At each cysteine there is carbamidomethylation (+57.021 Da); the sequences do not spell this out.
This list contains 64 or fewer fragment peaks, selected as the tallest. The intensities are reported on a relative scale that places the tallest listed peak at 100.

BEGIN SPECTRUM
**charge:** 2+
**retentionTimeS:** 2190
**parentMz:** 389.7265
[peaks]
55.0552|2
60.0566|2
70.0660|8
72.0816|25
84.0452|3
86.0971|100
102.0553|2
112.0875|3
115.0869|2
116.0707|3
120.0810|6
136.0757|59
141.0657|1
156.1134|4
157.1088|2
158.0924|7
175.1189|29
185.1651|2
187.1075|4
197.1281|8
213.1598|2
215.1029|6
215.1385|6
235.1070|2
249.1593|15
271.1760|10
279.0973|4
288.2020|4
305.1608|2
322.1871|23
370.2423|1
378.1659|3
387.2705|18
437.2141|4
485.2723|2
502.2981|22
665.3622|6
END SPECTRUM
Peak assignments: no ion series assigned
Peptide call: no peptide assigned

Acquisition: Sample from Homo sapiens. The study examines how intrinsic aging and photoaging change the proteomic composition of the human dermal extracellular matrix. Skin from six donors in two groups (likely young and aged) was sampled at the hip, the inner arm (sun-protected) and the forearm (sun-exposed). Each sample was split into sequential cellular, soluble ECM and insoluble ECM fractions, which were analysed separately. Experimental condition: material: skin, inner arm (sun-protected); extract: cellular fraction (NaCl/CHAPS). The sample was digested using trypsin. Spectrometer: LTQ Orbitrap Velos.